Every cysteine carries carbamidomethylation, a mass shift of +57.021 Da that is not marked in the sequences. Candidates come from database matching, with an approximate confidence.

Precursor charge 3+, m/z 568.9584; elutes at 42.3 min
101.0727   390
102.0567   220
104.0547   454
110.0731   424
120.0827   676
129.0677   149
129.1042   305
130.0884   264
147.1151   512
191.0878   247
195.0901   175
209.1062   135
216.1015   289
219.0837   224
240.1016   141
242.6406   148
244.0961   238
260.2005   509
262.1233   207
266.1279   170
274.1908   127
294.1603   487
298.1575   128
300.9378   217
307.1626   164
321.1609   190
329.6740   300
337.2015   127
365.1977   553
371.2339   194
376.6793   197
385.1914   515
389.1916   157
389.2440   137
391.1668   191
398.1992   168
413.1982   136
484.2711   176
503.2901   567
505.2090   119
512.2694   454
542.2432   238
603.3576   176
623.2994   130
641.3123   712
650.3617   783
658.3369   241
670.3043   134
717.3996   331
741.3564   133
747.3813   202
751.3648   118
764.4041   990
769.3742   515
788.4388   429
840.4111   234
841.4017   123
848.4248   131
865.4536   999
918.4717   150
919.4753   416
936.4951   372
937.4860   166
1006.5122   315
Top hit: VGHAFEQATNFNELK - 0.99
Elemental formula: C76H113N21O24
Calculated mass: 1703.8267 Da
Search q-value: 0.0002
Protein match: Glutamyl-tRNA(Gln) amidotransferase subunit A (gatA, A0A1D2L951)
Position in protein: 466-480
Protein's organism: Brochothrix thermosphacta
Residues the ladder does not order: V1-H3
Fragment matches: y7 865.4536; y6 764.4041; y5 650.3617; b6 641.3123; F immonium 120.0827; y4 503.2901; b4 365.1977; b7²⁺ 385.1914; b7 769.3742; y1 147.1151; y2 260.2005; b3 294.1603; b5 512.2694; H immonium 110.0731; Q immonium 101.0727; y8 936.4951; a2 129.1042; TN internal 216.1015; y1-NH3 130.0884; NE internal 244.0961; b8 840.4111; E immonium 102.0567; NF internal 262.1233; y6-NH3 747.3813; b7-NH3²⁺ 376.6793; y3-H2O 371.2339; FNE internal 391.1668; b6²⁺ 321.1609; a5 484.2711; GH internal 195.0901; GHA internal 266.1279; y3 389.2440; GHAF internal 413.1982; HA internal 209.1062; y7-NH3 848.4248; b6-H2O 623.2994; a4 337.2015; NFNE internal 505.2090; b7-H2O 751.3648

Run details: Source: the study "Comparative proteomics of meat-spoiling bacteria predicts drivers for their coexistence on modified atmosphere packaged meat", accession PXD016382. The sample: material: bacterial cells; medium: meat simulation medium; time: exponential growth phase. The enzyme used for digestion was trypsin. Run on Q Exactive HF-X, fragmented with HCD.